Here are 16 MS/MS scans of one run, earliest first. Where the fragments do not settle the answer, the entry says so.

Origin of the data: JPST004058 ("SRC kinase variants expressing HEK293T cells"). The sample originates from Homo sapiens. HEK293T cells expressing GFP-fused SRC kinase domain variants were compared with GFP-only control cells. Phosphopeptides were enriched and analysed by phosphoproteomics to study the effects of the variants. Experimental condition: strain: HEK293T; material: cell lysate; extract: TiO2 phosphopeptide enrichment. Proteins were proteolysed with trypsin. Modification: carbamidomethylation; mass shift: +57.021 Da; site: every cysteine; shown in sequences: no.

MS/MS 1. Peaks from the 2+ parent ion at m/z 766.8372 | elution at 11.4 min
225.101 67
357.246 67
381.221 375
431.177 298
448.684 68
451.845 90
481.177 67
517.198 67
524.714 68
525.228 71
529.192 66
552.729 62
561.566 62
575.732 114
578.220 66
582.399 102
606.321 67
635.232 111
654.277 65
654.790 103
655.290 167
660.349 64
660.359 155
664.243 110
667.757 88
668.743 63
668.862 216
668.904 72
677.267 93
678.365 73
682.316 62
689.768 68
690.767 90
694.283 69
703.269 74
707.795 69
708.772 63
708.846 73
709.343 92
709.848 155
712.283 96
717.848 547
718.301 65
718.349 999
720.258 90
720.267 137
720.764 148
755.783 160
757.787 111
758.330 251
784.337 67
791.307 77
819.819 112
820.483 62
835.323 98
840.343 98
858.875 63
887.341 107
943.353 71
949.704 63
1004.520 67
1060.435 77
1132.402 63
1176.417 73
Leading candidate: HSHS(+79.97)PASS(+79.97)PKPLK (prob. 65%); alternatively HSHS(+79.97)PAS(+79.97)SPKPLK (prob. 25%)
These differ only in where the modification sits.
Peak labels, assuming the first: 357.246 is y3, 582.399 is y5, 1004.520 is y9, 654.790 is y11 2+, 225.101 is b2, 1176.417 is b10, 431.177 is b4-H3PO4, 717.848 is parent-H3PO4 2+, 758.330 is parent-NH3 2+

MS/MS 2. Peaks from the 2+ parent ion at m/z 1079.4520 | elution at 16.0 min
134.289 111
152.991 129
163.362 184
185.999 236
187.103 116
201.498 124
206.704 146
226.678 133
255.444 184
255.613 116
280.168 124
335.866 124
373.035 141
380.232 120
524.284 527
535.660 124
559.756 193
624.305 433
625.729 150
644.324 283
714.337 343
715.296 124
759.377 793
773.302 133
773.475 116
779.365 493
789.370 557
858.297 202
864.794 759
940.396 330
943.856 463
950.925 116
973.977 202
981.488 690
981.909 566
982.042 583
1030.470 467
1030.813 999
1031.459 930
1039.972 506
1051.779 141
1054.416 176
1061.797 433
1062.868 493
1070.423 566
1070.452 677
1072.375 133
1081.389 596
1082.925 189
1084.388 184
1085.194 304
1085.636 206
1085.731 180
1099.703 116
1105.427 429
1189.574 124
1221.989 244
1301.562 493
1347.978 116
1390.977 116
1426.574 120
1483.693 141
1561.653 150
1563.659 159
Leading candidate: S(+79.97)PPREGSQGELT(+79.97)PANSQSR (prob. 45%); alternatively SPPREGS(+79.97)QGELT(+79.97)PANSQSR (prob. 10%)
These differ only in where the modification sits.
Peak labels, assuming the first: 759.377 is y7, 940.396 is y8, 1105.427 is b10, 773.302 is b7-H2O, 1301.562 is b12-H3PO4, 1030.470 is parent-H3PO4 2+, 1070.452 is parent-H2O 2+

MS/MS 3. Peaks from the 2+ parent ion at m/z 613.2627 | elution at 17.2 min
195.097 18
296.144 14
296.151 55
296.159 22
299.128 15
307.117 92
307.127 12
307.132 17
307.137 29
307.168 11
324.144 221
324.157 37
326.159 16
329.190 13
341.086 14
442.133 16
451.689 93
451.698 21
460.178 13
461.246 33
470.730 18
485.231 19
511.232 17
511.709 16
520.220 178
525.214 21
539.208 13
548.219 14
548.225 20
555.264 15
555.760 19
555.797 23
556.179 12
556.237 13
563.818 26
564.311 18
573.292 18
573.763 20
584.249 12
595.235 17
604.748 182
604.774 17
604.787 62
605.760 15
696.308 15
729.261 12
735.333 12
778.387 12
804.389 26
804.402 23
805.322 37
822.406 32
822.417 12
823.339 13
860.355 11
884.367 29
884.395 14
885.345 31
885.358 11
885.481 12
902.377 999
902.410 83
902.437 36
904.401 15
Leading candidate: WHPY(+79.97)TNTAR (prob. 95%)
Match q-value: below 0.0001
Peak labels: 461.246 is y4, 805.322 is y6, 902.377 is y7, 451.689 is y7 2+, 520.220 is y8 2+, 324.144 is b2, 329.190 is y3-H2O, 884.367 is y7-H2O, 885.345 is y7-NH3, 511.709 is y8-NH3 2+, 296.151 is a2, 604.748 is parent-NH3 2+, 341.086 is int(PY(+79.97)), 556.179 is int(PY(+79.97)TN)

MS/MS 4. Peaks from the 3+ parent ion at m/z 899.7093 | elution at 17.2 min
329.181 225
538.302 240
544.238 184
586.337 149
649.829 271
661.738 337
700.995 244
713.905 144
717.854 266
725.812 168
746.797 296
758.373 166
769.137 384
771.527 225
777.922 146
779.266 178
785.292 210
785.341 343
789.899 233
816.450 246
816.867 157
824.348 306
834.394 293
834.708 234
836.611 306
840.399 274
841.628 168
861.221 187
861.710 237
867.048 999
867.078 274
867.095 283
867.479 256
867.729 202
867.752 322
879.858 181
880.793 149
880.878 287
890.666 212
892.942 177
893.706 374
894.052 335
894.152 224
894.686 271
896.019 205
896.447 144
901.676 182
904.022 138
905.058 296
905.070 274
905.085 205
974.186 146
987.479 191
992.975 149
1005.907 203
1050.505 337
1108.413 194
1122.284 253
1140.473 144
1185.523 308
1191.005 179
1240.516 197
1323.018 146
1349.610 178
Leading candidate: DNSNS(+79.97)DS(+79.97)EGEDRRPAGPPREPVR (prob. 45%); alternatively DNS(+79.97)NSDS(+79.97)EGEDRRPAGPPREPVR (prob. 40%)
These differ only in where the modification sits.
Peak labels, assuming the first: 538.302 is y10 2+, 816.450 is y14 2+, 992.975 is y17 2+, 1050.505 is y18 2+, 1191.005 is y20 2+, 1185.523 is y21-H3PO4 2+, 867.048 is parent-H3PO4 3+, 893.706 is parent-H2O 3+

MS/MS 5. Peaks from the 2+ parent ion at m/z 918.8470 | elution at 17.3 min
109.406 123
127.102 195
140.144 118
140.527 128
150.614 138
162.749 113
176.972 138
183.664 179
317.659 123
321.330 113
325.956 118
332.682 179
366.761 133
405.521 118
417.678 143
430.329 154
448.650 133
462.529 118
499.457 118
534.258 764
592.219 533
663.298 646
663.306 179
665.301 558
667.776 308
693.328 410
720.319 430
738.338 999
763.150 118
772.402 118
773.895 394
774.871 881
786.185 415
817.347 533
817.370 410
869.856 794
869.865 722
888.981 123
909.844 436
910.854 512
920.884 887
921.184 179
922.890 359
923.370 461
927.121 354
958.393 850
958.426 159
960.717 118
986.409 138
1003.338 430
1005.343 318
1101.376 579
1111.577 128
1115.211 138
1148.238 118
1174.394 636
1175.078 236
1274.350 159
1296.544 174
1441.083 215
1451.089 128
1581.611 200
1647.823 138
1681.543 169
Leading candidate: KFEEEGNPY(+79.97)Y(+79.97)SSAR (prob. 75%)
Peak labels: 1003.338 is y7, 1174.394 is y9, 534.258 is b4, 663.298 is b5, 720.319 is b6, 417.678 is b7 2+, 817.347 is b7-NH3, 869.856 is parent-H3PO4 2+, 909.844 is parent-H2O 2+

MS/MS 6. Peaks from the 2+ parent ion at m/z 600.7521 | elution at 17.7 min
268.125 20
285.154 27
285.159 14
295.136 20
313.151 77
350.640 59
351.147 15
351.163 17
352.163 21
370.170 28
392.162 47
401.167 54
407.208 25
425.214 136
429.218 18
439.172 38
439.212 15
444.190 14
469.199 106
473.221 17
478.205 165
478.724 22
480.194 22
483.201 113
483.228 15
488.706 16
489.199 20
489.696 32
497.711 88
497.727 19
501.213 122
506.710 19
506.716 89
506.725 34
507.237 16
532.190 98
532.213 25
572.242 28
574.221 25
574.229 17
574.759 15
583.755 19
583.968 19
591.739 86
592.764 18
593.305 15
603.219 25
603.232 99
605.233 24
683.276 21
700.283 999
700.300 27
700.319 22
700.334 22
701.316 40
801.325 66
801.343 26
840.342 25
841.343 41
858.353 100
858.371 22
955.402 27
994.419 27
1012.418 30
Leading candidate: GMGPGTPAGY(+79.97)GR (prob. 90%)
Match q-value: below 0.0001
Peak labels: 532.190 is y4, 603.232 is y5, 700.283 is y6, 350.640 is y6 2+, 801.325 is y7, 401.167 is y7 2+, 858.353 is y8, 955.402 is y9, 478.205 is y9 2+, 1012.418 is y10, 506.716 is y10 2+, 572.242 is y11 2+, 501.213 is b6, 392.162 is y7-H2O 2+, 840.342 is y8-H2O, 469.199 is y9-H2O 2+, 994.419 is y10-H2O, 497.711 is y10-H2O 2+, 483.201 is b6-H2O, 591.739 is parent-H2O 2+, 313.151 is int(GPGT)

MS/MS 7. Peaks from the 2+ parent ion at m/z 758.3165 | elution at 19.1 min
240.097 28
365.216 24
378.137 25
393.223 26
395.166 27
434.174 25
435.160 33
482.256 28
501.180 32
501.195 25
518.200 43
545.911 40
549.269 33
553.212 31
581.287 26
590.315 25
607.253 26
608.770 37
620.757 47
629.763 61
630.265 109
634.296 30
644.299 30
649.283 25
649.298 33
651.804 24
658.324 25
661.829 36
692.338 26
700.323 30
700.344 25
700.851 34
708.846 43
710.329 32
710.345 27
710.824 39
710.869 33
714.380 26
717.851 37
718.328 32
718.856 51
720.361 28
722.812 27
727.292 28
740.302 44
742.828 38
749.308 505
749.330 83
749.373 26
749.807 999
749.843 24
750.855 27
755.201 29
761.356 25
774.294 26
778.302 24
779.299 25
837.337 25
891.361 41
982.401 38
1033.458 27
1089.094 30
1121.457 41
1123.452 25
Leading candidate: QEHTELMEQY(+79.97)K (prob. 90%)
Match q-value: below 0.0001
Peak labels: 518.200 is y3, 891.361 is y6, 1121.457 is y8, 629.763 is y9 2+, 395.166 is b3, 501.180 is y3-NH3, 620.757 is y9-H2O 2+, 240.097 is b2-H2O, 378.137 is b3-NH3, 607.253 is b5-H2O, 749.308 is parent-H2O 2+, 749.807 is parent-NH3 2+

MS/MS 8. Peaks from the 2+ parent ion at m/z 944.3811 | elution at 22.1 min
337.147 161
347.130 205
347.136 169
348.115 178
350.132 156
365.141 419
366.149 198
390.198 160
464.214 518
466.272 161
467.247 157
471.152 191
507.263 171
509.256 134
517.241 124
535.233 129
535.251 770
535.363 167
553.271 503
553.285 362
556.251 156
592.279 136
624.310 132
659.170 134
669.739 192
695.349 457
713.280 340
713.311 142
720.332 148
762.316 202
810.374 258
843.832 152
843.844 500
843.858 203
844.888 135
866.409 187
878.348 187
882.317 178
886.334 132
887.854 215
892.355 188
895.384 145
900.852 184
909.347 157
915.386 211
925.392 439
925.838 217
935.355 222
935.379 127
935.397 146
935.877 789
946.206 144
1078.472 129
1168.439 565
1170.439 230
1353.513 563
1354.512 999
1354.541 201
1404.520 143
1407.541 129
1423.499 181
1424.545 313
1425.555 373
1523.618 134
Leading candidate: NSYVAGQY(+79.97)DDAASYQR (prob. 99%)
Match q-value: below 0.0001
Peak labels: 553.271 is y4, 624.310 is y5, 695.349 is y6, 810.374 is y7, 925.392 is y8, 1168.439 is y9, 1353.513 is y11, 1424.545 is y12, 1523.618 is y13, 762.316 is y13 2+, 843.844 is y14 2+, 365.141 is b3, 464.214 is b4, 535.251 is b5, 592.279 is b6, 720.332 is b7, 878.348 is y15-H2O 2+, 347.136 is b3-H2O, 348.115 is b3-NH3, 517.241 is b5-H2O, 1404.520 is b13-H2O, 337.147 is a3, 895.384 is parent-H3PO4 2+, 935.379 is parent-H2O 2+, 935.877 is parent-NH3 2+, 1425.555 is y12 iso1

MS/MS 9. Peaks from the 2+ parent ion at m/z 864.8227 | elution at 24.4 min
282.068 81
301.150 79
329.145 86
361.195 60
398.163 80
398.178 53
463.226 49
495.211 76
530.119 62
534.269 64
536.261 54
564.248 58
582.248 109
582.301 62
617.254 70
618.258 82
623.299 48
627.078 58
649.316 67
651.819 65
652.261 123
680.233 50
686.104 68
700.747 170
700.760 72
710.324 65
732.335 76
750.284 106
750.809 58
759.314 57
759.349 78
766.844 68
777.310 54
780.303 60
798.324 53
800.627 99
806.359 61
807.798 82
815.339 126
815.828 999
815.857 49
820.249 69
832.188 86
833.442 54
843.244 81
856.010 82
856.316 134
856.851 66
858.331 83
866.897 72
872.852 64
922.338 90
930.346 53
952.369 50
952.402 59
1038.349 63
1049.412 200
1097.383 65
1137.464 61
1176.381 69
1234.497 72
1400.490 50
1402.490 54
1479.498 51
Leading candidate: GGDVS(+79.97)PSPY(+79.97)SSSSWR (prob. 70%); alternatively GGDVS(+79.97)PSPYSS(+79.97)SSWR (prob. 5%); alternatively GGDVS(+79.97)PSPYSSSS(+79.97)WR (prob. 5%); alternatively GGDVS(+79.97)PSPYSSS(+79.97)SWR (prob. 5%)
These differ only in where the modification sits.
Peak labels, assuming the first: 361.195 is y2, 952.369 is y7, 1049.412 is y8, 617.254 is y10 2+, 1400.490 is y11, 700.747 is y11 2+, 750.284 is y12 2+, 807.798 is y13 2+, 329.145 is b4, 680.233 is b7, 398.163 is b5-H3PO4, 495.211 is b6-H3PO4, 582.248 is b7-H3PO4, 922.338 is b9-H3PO4, 1176.381 is b11-H2O, 301.150 is a4, 815.828 is parent-H3PO4 2+, 856.316 is parent-NH3 2+

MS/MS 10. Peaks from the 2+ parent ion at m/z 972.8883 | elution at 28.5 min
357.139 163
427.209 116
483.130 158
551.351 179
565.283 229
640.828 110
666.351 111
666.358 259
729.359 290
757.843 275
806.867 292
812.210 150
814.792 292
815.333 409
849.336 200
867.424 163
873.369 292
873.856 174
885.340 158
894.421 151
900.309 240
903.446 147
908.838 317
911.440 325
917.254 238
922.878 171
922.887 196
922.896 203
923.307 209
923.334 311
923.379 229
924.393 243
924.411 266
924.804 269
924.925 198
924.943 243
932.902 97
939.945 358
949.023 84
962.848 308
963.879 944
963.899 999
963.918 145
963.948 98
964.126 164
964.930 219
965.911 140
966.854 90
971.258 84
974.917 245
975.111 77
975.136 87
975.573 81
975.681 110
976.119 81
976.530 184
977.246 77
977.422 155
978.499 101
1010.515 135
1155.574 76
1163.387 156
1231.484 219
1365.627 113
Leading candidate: EADSSS(+79.97)DYVNMDFTKR (prob. 40%); alternatively EADSSSDY(+79.97)VNMDFTKR (prob. 25%); alternatively EADSS(+79.97)SDYVNMDFTKR (prob. 15%); alternatively EADS(+79.97)SSDYVNMDFTKR (prob. 10%)
These differ only in where the modification sits.
Peak labels, assuming the first: 666.358 is y5, 911.440 is y7, 1010.515 is y8, 815.333 is y13 2+, 894.421 is y7-NH3, 1155.574 is y9-H2O, 917.254 is b8-H2O, 963.879 is parent-H2O 2+

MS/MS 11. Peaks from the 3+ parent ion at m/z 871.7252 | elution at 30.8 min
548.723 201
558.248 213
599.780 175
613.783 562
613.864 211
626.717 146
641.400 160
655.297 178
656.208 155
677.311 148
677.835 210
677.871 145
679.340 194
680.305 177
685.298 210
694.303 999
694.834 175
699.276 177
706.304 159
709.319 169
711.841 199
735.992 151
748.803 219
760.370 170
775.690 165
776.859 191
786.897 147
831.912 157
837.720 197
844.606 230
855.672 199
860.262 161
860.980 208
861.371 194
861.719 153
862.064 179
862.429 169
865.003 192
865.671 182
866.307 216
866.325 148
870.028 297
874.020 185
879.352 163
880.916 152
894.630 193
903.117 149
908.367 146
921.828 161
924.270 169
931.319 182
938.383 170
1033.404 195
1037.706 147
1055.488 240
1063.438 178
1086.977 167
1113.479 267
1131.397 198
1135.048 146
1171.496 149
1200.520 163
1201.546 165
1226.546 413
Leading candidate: NVNIY(+79.97)RDSAIPVESDTDDEGAPR (prob. 90%)
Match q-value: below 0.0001
Peak labels: 694.303 is y13 2+, 1086.977 is y19 2+, 1200.520 is y21 2+, 1113.479 is b9, 1226.546 is b10, 613.783 is b10 2+, 711.841 is b12 2+, 1171.496 is b21 2+, 685.298 is y13-H2O 2+, 938.383 is b7-NH3, 548.723 is b9-NH3 2+

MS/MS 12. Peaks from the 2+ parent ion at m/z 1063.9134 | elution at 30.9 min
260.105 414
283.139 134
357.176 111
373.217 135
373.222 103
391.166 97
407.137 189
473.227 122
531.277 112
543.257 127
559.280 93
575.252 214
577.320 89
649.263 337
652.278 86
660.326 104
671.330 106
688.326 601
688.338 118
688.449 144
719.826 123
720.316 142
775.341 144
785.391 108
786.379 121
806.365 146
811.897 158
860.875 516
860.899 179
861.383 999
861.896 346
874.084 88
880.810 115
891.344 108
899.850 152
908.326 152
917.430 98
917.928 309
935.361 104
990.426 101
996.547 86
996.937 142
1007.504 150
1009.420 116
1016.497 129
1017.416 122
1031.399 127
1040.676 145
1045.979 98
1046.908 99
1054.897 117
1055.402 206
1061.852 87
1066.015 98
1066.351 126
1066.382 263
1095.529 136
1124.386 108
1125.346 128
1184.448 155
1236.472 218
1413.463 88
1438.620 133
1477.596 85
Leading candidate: MQM(+15.99)LEDEDDLAY(+79.97)AETEK (prob. 75%); alternatively MQM(+15.99)LEDEDDLAYAET(+79.97)EK (prob. 10%)
These differ only in where the modification sits.
Peak labels, assuming the first: 891.344 is y7, 260.105 is b2, 407.137 is b3, 649.263 is b5, 1236.472 is b10, 1054.897 is parent-H2O 2+, 1055.402 is parent-NH3 2+

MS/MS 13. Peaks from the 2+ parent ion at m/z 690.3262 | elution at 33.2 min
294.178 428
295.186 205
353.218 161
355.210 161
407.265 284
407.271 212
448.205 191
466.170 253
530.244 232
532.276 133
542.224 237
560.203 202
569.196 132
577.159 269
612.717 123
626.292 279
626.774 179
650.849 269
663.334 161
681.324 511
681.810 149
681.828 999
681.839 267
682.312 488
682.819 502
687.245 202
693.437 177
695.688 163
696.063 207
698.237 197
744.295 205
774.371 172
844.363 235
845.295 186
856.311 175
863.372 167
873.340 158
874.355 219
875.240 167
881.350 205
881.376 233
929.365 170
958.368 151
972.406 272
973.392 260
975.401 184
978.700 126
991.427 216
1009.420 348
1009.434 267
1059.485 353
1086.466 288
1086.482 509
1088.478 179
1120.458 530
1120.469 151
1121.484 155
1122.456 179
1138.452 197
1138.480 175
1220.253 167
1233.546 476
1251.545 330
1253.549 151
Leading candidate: KLEEY(+79.97)ETLFK (prob. 98%)
Peak labels: 294.178 is y2, 407.265 is y3, 1009.434 is y7, 1138.480 is y8, 1251.545 is y9, 626.292 is y9 2+, 973.392 is b7, 1086.482 is b8, 1233.546 is b9, 863.372 is y6-NH3, 991.427 is y7-H2O, 1120.458 is y8-H2O, 353.218 is b3-H2O, 681.324 is parent-H2O 2+, 681.810 is parent-NH3 2+

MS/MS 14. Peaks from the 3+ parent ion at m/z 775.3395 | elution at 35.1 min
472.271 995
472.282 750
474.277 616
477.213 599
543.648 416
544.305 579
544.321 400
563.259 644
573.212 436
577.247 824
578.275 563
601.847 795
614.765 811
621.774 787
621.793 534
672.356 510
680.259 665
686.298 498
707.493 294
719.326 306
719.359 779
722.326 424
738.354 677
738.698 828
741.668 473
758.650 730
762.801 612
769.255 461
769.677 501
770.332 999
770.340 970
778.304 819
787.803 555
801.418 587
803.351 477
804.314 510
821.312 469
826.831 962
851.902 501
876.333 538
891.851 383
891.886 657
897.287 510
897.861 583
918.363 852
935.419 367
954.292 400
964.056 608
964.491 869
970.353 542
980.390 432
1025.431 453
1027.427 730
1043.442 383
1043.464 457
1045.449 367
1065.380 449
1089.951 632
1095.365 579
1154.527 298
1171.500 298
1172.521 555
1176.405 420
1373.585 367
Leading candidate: RAS(+79.97)PNLFSEAQY(+79.97)QEAPVEK (prob. 90%)
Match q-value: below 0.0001
Peak labels: 472.271 is y4, 672.356 is y6, 1043.442 is y8, 1171.500 is y9, 621.774 is y10 2+, 686.298 is y11 2+, 803.351 is y13 2+, 719.326 is b6, 477.213 is b8 2+, 577.247 is b10 2+, 762.801 is b12 2+, 826.831 is b13 2+, 1025.431 is y8-H2O, 935.419 is b8-H2O, 918.363 is b15-NH3 2+

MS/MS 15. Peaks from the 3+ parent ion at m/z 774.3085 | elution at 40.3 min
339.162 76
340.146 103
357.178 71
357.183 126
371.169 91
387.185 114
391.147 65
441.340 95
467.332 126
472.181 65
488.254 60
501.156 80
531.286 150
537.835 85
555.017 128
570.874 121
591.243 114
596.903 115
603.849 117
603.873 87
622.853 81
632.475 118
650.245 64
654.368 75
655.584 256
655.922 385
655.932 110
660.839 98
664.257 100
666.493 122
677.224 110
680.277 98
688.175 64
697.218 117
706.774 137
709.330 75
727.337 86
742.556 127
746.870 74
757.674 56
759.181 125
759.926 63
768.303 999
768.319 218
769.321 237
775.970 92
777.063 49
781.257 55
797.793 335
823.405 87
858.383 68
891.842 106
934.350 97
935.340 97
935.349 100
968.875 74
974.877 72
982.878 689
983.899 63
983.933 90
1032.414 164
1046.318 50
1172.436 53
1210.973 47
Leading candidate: QEVPSWLENMAY(+79.97)EHHY(+79.97)K (prob. 90%)
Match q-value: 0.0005
Peak labels: 664.257 is y4, 797.793 is y11 2+, 934.350 is y13 2+, 982.878 is y14 2+, 655.584 is y14 3+, 1032.414 is y15 2+, 357.178 is b3, 727.337 is b6, 339.162 is b3-H2O, 340.146 is b3-NH3, 709.330 is b6-H2O, 823.405 is b7-NH3, 768.303 is parent-H2O 3+, 371.169 is int(PSW), 655.922 is y14 3+ iso1

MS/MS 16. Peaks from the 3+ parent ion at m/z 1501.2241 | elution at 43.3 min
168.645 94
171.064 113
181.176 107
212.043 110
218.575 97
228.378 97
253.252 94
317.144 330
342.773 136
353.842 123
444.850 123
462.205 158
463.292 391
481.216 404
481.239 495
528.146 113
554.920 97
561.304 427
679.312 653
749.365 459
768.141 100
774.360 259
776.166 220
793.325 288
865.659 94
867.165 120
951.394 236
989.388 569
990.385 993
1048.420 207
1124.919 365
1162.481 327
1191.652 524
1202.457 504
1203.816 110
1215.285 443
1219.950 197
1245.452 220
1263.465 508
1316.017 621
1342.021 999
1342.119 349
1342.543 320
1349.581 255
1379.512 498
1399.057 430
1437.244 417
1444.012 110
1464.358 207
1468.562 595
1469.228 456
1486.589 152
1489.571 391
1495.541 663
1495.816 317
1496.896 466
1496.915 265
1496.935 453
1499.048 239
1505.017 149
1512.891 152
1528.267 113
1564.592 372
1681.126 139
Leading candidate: TQSYPTDWS(+79.97)DDESNNPFSSTDANGDSNPFDDDATS(+79.97)GTEVR (prob. 10%); alternatively TQSYPTDWSDDESNNPFSSTDANGDS(+79.97)NPFDDDATS(+79.97)GTEVR (prob. 10%); alternatively TQSYPTDWS(+79.97)DDESNNPFSSTDANGDSNPFDDDAT(+79.97)SGTEVR (prob. 5%)
These differ only in where the modification sits.
Peak labels, assuming the first: 561.304 is y5, 1245.452 is y11, 1489.571 is y13, 1499.048 is y28 2+, 317.144 is b3, 793.325 is b7, 1349.581 is y26-H3PO4 2+, 462.205 is b4-H2O, 1048.420 is b9-H3PO4, 1468.562 is parent-H3PO4 3+, 1495.541 is parent-NH3 3+